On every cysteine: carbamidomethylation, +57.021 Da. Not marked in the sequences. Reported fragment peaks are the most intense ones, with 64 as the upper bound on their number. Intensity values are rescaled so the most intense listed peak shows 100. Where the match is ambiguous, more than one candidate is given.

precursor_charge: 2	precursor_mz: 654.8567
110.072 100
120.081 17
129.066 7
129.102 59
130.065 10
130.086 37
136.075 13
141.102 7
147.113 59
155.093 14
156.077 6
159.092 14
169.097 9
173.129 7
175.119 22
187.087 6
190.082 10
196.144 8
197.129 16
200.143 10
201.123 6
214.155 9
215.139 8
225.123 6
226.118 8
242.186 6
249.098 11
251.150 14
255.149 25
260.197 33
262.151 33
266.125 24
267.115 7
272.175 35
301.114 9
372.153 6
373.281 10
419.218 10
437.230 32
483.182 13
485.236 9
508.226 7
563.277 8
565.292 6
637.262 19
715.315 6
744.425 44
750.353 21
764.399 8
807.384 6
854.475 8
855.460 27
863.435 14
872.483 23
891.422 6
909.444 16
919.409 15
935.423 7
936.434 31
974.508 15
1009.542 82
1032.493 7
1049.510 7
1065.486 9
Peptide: WLHQGGQELLK (confidence 0.99)
Mods: none
Elemental formula: C60H93N17O16
Precursor mass error: +0.2 ppm
Species: Spodoptera frugiperda
Measured neutral mass: 1307.699 Da
Residues whose order the peaks leave open: W1-L2, G5-Q7
Ion assignments: y1 = 147.11, y2 = 260.20, y3 = 373.28, y7 = 744.43, y8 = 872.48, y9 = 1009.54, b3 = 437.23, b4 = 565.29, b7 = 807.38, b8 = 936.43, b9 = 1049.51, y1-H2O = 129.10, y1-NH3 = 130.09, y2-H2O = 242.19, y8-H2O = 854.48, y8-NH3 = 855.46, b3-H2O = 419.22, b8-NH3 = 919.41, b9-NH3 = 1032.49, a2 = 272.18, int(LH) = 251.15, int(HQ) = 266.13, int(GGQE) = 372.15, imm. H = 110.07, imm. W = 159.09

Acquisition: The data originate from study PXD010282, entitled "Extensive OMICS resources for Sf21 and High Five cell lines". Species in the dataset: Spodoptera frugiperda and Trichoplusia ni. Experimental condition: strain: Sf21; material: cells; extract: tryptic peptides, high pH reversed-phase prefractionated; method: MaxQuant Andromeda peak list, HCD FTMS. For digestion, trypsin was used. Fragment peaks have been charge-reduced to 1+ wherever their charge could be determined.